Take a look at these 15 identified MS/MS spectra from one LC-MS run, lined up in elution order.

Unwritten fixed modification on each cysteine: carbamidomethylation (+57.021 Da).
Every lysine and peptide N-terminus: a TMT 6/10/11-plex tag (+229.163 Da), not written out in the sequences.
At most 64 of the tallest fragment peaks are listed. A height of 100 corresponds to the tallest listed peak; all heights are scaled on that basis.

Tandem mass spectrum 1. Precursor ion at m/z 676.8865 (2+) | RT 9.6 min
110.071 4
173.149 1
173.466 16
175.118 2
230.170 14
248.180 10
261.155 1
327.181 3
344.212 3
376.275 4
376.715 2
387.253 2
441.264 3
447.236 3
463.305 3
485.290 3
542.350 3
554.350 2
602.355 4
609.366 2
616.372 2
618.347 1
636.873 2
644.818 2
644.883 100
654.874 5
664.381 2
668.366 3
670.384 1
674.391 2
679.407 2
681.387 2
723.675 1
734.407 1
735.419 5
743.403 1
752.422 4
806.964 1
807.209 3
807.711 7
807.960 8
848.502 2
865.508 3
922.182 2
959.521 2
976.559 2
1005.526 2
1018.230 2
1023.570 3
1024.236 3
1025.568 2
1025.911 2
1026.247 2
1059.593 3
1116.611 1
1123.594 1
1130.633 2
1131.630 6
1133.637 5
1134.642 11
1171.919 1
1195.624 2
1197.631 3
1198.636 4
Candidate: M[Oxidation]QIANSSK
Estimated probability: 0.90
Assigned peaks:
m/z 644.883: prec-64^2+
m/z 230.170: cleaved tag
m/z 735.419: y5
m/z 376.275: y1
m/z 668.366: prec-17^2+
m/z 441.264: b2-64
m/z 463.305: y2
m/z 664.381: y4
m/z 976.559: y7
m/z 554.350: b3-64
m/z 848.502: y6
m/z 618.347: b3

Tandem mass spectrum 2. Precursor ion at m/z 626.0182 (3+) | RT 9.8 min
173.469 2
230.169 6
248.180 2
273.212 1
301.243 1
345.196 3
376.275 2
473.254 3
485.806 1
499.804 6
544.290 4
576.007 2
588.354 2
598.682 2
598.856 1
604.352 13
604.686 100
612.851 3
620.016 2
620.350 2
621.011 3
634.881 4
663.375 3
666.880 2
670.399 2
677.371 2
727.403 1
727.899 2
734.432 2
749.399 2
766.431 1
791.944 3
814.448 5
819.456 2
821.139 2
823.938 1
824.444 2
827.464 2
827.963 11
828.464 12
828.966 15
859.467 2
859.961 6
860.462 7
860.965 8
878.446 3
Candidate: DQAPKPEEM[Oxidation]K
Estimated probability: 0.99
Assigned peaks:
m/z 604.686: prec-64^3+
m/z 499.804: b5^2+
m/z 230.169: cleaved tag
m/z 814.448: y5-64
m/z 634.881: y7-64^2+
m/z 544.290: b3
m/z 345.196: b1
m/z 473.254: b2
m/z 878.446: y5
m/z 612.851: b7^2+
m/z 734.432: y9-64^2+
m/z 620.350: prec-18^3+ isotope
m/z 677.371: b8^2+
m/z 376.275: y1
m/z 666.880: y7^2+
m/z 620.016: prec-18^3+
m/z 588.354: y3-64
m/z 766.431: y9^2+

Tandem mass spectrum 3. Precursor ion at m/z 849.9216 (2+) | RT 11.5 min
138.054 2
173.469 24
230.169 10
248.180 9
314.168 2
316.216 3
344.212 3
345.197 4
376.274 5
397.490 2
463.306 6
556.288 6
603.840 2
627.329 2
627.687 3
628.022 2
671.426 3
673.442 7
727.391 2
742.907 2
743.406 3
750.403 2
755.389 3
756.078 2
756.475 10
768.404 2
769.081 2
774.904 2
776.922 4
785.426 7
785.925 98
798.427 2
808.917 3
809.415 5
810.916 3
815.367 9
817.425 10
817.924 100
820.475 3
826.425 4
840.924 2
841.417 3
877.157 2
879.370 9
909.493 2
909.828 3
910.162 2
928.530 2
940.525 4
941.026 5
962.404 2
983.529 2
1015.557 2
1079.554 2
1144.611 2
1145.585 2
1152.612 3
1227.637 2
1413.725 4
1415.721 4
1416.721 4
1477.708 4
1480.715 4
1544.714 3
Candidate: NM[Oxidation]ESGDM[Oxidation]PISK
Estimated probability: 0.90
Assigned peaks:
m/z 817.924: prec-64^2+
m/z 230.169: cleaved tag
m/z 756.475: y5-64
m/z 815.367: b6-64
m/z 879.370: b6
m/z 673.442: y4
m/z 556.288: b3-64
m/z 463.306: y2
m/z 376.274: y1
m/z 820.475: y5
m/z 344.212: b1
m/z 316.216: a1
m/z 962.404: b7-64
m/z 928.530: y7-64
m/z 840.924: prec-18^2+
m/z 1015.557: y8-64
m/z 1079.554: y8

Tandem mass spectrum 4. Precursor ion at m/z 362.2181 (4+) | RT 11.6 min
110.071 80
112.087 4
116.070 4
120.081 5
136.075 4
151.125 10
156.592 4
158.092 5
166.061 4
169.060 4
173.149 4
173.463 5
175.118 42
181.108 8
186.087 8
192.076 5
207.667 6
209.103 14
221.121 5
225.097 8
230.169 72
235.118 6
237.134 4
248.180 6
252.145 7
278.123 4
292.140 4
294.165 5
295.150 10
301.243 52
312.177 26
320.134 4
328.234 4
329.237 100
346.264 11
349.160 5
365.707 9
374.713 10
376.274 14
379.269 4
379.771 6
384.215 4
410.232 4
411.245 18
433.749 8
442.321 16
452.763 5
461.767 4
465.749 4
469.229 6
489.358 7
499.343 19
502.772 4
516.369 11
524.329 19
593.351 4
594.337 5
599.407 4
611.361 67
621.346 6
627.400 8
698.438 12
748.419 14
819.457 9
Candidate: VIGQAHSLVHR
Estimated probability: 0.99
Assigned peaks:
m/z 329.237: b1
m/z 110.071: H immonium
m/z 230.169: cleaved tag
m/z 611.361: y5
m/z 301.243: a1
m/z 175.118: y1
m/z 312.177: y2
m/z 499.343: b3
m/z 524.329: y4
m/z 411.245: y3
m/z 442.321: b2
m/z 748.419: y6
m/z 209.103: internal AH
m/z 698.438: b5
m/z 295.150: y2-17
m/z 374.713: y6^2+
m/z 819.457: y7
m/z 365.707: y6-18^2+
m/z 186.087: internal GQ
m/z 627.400: b4
m/z 181.108: internal AH-28
m/z 225.097: internal HS
m/z 594.337: y5-17
m/z 158.092: y1-17
m/z 294.165: y2-18
m/z 452.763: b7-18^2+
m/z 237.134: internal VH
m/z 465.749: y8-17^2+
m/z 410.232: y7^2+
m/z 593.351: y5-18
m/z 599.407: a4
m/z 156.592: y2^2+
m/z 502.772: y9^2+
m/z 461.767: b7^2+
m/z 112.087: R-17 immonium

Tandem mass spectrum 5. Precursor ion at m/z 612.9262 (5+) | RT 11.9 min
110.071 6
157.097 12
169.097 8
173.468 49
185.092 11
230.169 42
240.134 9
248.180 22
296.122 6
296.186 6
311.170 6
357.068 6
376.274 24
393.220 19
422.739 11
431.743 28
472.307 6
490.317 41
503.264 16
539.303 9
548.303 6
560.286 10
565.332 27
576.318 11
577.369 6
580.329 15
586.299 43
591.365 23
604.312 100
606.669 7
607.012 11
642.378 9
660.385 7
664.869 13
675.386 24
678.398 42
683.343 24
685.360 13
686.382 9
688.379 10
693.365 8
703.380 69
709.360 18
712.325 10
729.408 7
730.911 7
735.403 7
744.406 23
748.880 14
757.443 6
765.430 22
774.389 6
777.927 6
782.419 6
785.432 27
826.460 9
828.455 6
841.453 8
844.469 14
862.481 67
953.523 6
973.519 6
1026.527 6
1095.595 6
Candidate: DGTTVPSENKPAAAGSEQPSSTNK
Estimated probability: 0.99
Assigned peaks:
m/z 604.312: b4
m/z 703.380: b5
m/z 862.481: y6
m/z 586.299: b4-18
m/z 230.169: cleaved tag
m/z 678.398: y4
m/z 490.317: y2
m/z 431.743: y6^2+
m/z 785.432: internal PSENK
m/z 675.386: a5
m/z 376.274: y1
m/z 591.365: y3
m/z 744.406: b10^2+
m/z 765.430: y5
m/z 503.264: b3
m/z 844.469: y6-18
m/z 157.097: internal PS-28
m/z 185.092: internal PS
m/z 576.318: a4
m/z 422.739: y6-18^2+
m/z 688.379: internal SENK
m/z 240.134: internal PAA
m/z 169.097: internal PA
m/z 735.403: b10-18^2+
m/z 660.385: y4-18
m/z 296.186: y3^2+
m/z 828.455: b12^2+
m/z 973.519: y7-17
m/z 472.307: y2-18
m/z 311.170: internal PAAA
m/z 782.419: b6-18

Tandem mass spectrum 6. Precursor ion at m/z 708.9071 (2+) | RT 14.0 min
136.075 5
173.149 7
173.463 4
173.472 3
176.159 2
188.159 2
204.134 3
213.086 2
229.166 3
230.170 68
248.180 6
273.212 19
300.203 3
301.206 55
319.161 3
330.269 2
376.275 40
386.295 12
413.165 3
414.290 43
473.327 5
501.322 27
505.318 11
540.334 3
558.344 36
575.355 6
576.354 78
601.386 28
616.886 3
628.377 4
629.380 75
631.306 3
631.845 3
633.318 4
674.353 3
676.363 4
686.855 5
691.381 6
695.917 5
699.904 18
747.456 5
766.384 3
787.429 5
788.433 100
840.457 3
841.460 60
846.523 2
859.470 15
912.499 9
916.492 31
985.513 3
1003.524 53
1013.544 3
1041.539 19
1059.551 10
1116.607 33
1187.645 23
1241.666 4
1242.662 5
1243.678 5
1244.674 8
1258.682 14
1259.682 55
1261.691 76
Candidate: ALSGAPDAEK
Estimated probability: 0.99
Assigned peaks:
m/z 788.433: y5
m/z 576.354: y3
m/z 629.380: b5
m/z 230.170: cleaved tag
m/z 841.460: b7
m/z 301.206: b1
m/z 1003.524: y8
m/z 414.290: b2
m/z 376.275: y1
m/z 558.344: b4
m/z 1116.607: y9
m/z 916.492: y7
m/z 601.386: a5
m/z 501.322: b3
m/z 1041.539: b9
m/z 273.212: a1
m/z 699.904: prec-18^2+
m/z 859.470: y6
m/z 386.295: a2
m/z 505.318: y2
m/z 912.499: b8
m/z 691.381: y4
m/z 473.327: a3
m/z 1013.544: a9
m/z 413.165: internal PDAE
m/z 540.334: b4-18
m/z 674.353: y4-17
m/z 985.513: y8-18
m/z 213.086: internal PD

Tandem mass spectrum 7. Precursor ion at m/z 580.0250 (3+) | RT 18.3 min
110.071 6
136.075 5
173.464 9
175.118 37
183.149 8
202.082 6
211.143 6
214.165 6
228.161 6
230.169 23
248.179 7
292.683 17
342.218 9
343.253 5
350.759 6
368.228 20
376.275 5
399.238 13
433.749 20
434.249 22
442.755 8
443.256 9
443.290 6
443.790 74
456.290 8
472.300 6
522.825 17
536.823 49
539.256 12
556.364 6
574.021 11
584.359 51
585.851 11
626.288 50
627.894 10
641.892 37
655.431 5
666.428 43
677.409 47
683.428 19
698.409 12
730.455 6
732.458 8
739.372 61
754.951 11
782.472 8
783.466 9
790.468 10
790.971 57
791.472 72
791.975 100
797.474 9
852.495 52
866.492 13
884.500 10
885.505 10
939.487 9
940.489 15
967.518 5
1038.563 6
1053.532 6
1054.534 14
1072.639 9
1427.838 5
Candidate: LKADGEPIAPLR
Estimated probability: 0.99
Assigned peaks:
m/z 443.790: b4^2+
m/z 852.495: y8
m/z 536.823: b6^2+
m/z 677.409: b9^2+
m/z 666.428: y6
m/z 175.118: y1
m/z 641.892: b8^2+
m/z 230.169: cleaved tag
m/z 368.228: y3-17
m/z 698.409: y11^2+
m/z 574.021: prec-18^3+
m/z 1072.639: b6
m/z 456.290: y4
m/z 782.472: b11^2+
m/z 472.300: b5^2+
m/z 350.759: b2^2+
m/z 1038.563: y10
m/z 343.253: b1
m/z 967.518: y9

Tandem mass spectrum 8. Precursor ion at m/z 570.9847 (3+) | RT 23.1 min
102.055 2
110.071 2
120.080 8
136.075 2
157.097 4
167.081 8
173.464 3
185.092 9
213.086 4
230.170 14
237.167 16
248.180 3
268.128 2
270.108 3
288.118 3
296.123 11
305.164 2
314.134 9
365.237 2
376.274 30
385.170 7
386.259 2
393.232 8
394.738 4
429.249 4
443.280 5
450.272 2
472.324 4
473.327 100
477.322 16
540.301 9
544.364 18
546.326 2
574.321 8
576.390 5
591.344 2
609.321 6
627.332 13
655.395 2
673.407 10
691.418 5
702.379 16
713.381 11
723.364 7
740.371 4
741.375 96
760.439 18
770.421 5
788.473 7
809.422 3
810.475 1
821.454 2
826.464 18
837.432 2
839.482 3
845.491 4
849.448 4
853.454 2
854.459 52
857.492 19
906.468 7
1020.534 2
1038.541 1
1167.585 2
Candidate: YFSNLPSEAPK
Estimated probability: 0.99
Assigned peaks:
m/z 473.327: y2
m/z 741.375: b4
m/z 854.459: b5
m/z 376.274: y1
m/z 857.492: y6
m/z 826.464: a5
m/z 544.364: y3
m/z 760.439: y5
m/z 237.167: y2^2+
m/z 230.170: cleaved tag
m/z 627.332: b3
m/z 713.381: a4
m/z 296.123: internal PSE-18
m/z 673.407: y4
m/z 314.134: internal PSE
m/z 540.301: b2
m/z 185.092: internal PS
m/z 120.080: F immonium
m/z 393.232: b1
m/z 167.081: internal PS-18
m/z 385.170: internal PSEA
m/z 723.364: b4-18
m/z 609.321: b3-18
m/z 157.097: internal PS-28
m/z 429.249: y6^2+
m/z 839.482: y6-18
m/z 270.108: internal SEA-18
m/z 288.118: internal SEA
m/z 655.395: y4-18
m/z 1167.585: b8
m/z 837.432: b5-17
m/z 1020.534: b7-18
m/z 102.055: E immonium
m/z 136.075: Y immonium
m/z 365.237: a1
m/z 1038.541: b7

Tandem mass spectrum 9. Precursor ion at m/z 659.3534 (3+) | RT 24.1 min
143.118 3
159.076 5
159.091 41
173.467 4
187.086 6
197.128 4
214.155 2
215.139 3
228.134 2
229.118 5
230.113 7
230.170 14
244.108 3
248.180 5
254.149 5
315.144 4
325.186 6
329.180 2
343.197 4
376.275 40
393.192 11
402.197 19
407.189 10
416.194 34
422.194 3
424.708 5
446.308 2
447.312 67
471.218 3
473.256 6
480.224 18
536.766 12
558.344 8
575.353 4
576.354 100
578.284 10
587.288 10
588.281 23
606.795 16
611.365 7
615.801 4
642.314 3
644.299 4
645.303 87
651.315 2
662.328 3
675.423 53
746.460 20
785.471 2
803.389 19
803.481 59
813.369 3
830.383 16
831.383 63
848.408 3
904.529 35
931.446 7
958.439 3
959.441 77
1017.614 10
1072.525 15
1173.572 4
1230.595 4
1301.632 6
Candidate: GGEDGWQLTGAVEAK
Estimated probability: 0.99
Assigned peaks:
m/z 576.354: y3
m/z 645.303: b5
m/z 959.441: b7
m/z 447.312: y2
m/z 831.383: b6
m/z 803.481: y6
m/z 675.423: y4
m/z 159.091: W immonium
m/z 376.275: y1
m/z 904.529: y7
m/z 588.281: b4
m/z 746.460: y5
m/z 803.389: a6
m/z 1072.525: b8
m/z 230.170: cleaved tag
m/z 1017.614: y8
m/z 558.344: y3-18
m/z 230.113: internal TGA
m/z 931.446: a7
m/z 473.256: b3
m/z 1301.632: b11
m/z 325.186: internal QLT-18
m/z 159.076: internal TG
m/z 229.118: internal VE
m/z 315.144: internal WQ
m/z 1173.572: b9
m/z 1230.595: b10
m/z 343.197: internal QLT
m/z 197.128: internal LT-18
m/z 813.369: b6-18
m/z 215.139: internal LT
m/z 244.108: internal GW
m/z 228.134: internal GAV
m/z 785.471: y6-18
m/z 329.180: internal TGAV

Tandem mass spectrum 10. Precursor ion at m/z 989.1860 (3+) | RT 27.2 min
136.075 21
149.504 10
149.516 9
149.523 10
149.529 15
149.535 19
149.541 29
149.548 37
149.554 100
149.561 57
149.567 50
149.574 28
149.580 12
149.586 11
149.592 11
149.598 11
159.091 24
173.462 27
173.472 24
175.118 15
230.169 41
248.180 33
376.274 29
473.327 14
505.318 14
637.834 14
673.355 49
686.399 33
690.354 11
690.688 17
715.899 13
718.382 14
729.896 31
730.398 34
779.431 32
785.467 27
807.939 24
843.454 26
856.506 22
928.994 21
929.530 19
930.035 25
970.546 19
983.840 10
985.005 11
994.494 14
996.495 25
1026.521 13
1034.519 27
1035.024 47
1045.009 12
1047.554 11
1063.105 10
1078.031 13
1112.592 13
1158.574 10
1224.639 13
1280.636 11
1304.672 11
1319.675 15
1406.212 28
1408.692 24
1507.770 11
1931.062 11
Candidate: ESGARPGQYVAIVGAGGGLGSMAIQYAR
Estimated probability: 0.90
Assigned peaks:
m/z 673.355: b11^2+
m/z 230.169: cleaved tag
m/z 730.398: b5
m/z 779.431: b13^2+
m/z 729.896: b12^2+
m/z 843.454: b15^2+
m/z 996.495: y9
m/z 1408.692: y15
m/z 807.939: b14^2+
m/z 136.075: Y immonium
m/z 928.994: b18^2+
m/z 175.118: y1
m/z 637.834: b10^2+
m/z 1507.770: y16
m/z 1280.636: y13
m/z 1158.574: b9-17

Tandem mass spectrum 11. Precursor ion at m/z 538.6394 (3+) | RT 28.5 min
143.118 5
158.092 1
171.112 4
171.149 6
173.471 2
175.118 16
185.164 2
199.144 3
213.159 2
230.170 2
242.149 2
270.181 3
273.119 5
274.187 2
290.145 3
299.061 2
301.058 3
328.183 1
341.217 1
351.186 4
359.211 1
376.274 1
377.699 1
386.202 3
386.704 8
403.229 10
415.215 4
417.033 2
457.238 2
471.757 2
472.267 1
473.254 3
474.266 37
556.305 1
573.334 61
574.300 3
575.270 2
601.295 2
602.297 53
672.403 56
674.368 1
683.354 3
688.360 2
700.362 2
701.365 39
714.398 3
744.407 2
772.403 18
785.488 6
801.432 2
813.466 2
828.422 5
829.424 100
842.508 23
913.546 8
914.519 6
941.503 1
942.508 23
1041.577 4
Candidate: EGGEVAGIVVALDR
Estimated probability: 0.99
Assigned peaks:
m/z 829.424: b7
m/z 573.334: y5
m/z 672.403: y6
m/z 602.297: b4
m/z 701.365: b5
m/z 474.266: y4
m/z 942.508: b8
m/z 842.508: y8
m/z 772.403: b6
m/z 175.118: y1
m/z 403.229: y3
m/z 913.546: y9
m/z 785.488: y7
m/z 171.149: internal VV-28
m/z 143.118: internal VA-28
m/z 273.119: y2-17
m/z 171.112: internal VA
m/z 1041.577: b9
m/z 199.144: internal VV
m/z 290.145: y2
m/z 574.300: a4
m/z 473.254: b3
m/z 270.181: internal GIV
m/z 386.202: y3-17
m/z 683.354: b5-18
m/z 801.432: a7
m/z 457.238: y4-17
m/z 185.164: internal IV-28
m/z 744.407: a6
m/z 230.170: cleaved tag
m/z 242.149: internal AGI
m/z 213.159: internal IV
m/z 359.211: b1
m/z 341.217: internal VAGI
m/z 158.092: y1-17
m/z 556.305: y5-17

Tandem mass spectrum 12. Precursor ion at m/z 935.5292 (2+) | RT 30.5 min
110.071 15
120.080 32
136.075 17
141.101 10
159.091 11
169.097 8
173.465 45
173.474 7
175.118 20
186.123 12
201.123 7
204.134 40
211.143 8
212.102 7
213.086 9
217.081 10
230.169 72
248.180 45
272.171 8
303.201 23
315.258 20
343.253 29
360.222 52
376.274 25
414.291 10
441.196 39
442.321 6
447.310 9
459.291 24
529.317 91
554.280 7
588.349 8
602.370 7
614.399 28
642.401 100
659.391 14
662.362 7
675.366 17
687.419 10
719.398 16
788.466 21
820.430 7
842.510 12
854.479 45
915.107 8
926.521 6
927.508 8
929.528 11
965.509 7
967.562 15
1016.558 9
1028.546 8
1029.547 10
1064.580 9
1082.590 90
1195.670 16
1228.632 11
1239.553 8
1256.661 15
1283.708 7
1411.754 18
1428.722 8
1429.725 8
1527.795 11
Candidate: IVGGLDEDLDLQVVR
Estimated probability: 0.90
Assigned peaks:
m/z 230.169: cleaved tag
m/z 343.253: b1
m/z 614.399: y5
m/z 315.258: a1
m/z 175.118: y1
m/z 1256.661: b10
m/z 842.510: y7
m/z 1527.795: y14
m/z 1029.547: b8 isotope
m/z 1028.546: b8
m/z 1429.725: y13 isotope
m/z 1428.722: y13
m/z 442.321: b2
m/z 926.521: prec-18^2+

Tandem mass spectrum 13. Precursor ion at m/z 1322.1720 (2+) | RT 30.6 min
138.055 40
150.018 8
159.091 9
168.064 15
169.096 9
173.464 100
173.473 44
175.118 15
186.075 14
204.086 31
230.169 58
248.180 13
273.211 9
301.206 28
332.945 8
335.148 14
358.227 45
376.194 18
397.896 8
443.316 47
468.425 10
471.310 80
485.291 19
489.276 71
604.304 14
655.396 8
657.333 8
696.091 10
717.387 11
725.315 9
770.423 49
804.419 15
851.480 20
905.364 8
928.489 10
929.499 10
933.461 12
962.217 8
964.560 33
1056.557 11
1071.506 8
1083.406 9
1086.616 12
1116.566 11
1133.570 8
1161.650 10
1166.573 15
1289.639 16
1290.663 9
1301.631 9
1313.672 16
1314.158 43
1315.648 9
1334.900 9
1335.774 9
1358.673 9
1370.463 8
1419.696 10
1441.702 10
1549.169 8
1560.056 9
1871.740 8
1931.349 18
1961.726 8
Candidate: AGLPSDSAQGLENQIESLDISNR
Estimated probability: 0.99
Assigned peaks:
m/z 471.310: b3
m/z 489.276: y4
m/z 230.169: cleaved tag
m/z 770.423: b6
m/z 443.316: a3
m/z 358.227: b2
m/z 301.206: b1
m/z 376.194: y3
m/z 804.419: y7
m/z 175.118: y1
m/z 604.304: y5
m/z 933.461: y8
m/z 1056.557: b9
m/z 717.387: y6
m/z 929.499: b8 isotope
m/z 928.489: b8
m/z 273.211: a1
m/z 655.396: b5

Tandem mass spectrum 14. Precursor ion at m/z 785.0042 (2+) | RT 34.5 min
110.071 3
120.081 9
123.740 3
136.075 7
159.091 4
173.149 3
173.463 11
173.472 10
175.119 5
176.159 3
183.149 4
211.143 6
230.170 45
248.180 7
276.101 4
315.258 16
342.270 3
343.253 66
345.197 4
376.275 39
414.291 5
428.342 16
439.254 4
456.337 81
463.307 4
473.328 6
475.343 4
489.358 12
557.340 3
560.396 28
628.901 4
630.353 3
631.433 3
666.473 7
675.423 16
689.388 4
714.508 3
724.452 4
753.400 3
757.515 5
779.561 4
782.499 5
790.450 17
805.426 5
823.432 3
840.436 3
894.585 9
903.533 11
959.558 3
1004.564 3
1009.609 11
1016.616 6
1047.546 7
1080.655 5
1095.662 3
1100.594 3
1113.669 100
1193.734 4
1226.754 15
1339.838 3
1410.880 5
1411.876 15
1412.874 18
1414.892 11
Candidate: LIPLIDDALK
Estimated probability: 0.99
Assigned peaks:
m/z 1113.669: y8
m/z 456.337: b2
m/z 343.253: b1
m/z 230.170: cleaved tag
m/z 376.275: y1
m/z 560.396: y3
m/z 790.450: y5
m/z 315.258: a1
m/z 428.342: a2
m/z 675.423: y4
m/z 1226.754: y9
m/z 489.358: y2
m/z 1009.609: b7
m/z 903.533: y6
m/z 894.585: b6
m/z 666.473: b4
m/z 1016.616: y7
m/z 211.143: internal IP
m/z 1080.655: b8
m/z 183.149: internal IP-28
m/z 439.254: internal PLID
m/z 1193.734: b9
m/z 779.561: b5
m/z 557.340: y8^2+
m/z 1095.662: y8-18

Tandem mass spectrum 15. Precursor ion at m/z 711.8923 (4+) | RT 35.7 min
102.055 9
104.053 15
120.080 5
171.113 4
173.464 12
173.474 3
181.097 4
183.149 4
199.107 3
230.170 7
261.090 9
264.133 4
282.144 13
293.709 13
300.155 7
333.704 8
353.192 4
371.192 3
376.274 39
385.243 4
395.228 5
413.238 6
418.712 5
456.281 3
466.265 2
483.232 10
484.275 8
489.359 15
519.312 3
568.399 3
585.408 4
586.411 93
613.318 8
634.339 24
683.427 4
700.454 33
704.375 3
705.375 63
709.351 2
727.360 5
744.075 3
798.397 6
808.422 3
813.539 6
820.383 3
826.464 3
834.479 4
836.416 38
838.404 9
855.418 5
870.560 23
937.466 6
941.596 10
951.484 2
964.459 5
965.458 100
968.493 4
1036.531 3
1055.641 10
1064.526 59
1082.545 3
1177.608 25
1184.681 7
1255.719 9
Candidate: AFADAMEVIPTTLAENAGLNPIK
Estimated probability: 0.99
Assigned peaks:
m/z 965.458: b7
m/z 586.411: y3
m/z 705.375: b5
m/z 1064.526: b8
m/z 376.274: y1
m/z 836.416: b6
m/z 700.454: y4
m/z 1177.608: b9
m/z 634.339: b4
m/z 870.560: y6
m/z 104.053: M immonium
m/z 489.359: y2
m/z 282.144: internal PTT-18
m/z 293.709: y3^2+
m/z 941.596: y7
m/z 1055.641: y8
m/z 1255.719: y10
m/z 261.090: internal ME
m/z 102.055: E immonium
m/z 613.318: internal PTTLAE
m/z 484.275: internal PTTLA
m/z 1184.681: y9
m/z 230.170: cleaved tag
m/z 300.155: internal PTT
m/z 937.466: a7
m/z 413.238: internal IPTT
m/z 813.539: y5
m/z 120.080: F immonium
m/z 181.097: internal PT-18
m/z 171.113: internal GL
m/z 683.427: y4-17
m/z 834.479: y14^2+
m/z 1036.531: a8
m/z 199.107: internal PT
m/z 519.312: b3
m/z 808.422: a6
m/z 568.399: y3-18

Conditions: Sample species: Thermochaetoides thermophila. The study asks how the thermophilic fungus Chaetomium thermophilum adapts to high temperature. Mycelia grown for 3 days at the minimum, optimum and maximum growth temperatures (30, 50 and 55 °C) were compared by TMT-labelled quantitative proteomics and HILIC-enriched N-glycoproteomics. Recorded for this sample: strain: CGMCC 3.17990; material: mycelium; medium: CCM medium; time: 3 days growth; temperature: 30, 50 and 55 °C mixed in one TMT set; fraction: 10. Digestion was done with trypsin. Data were collected with HCD fragmentation on Q Exactive Plus.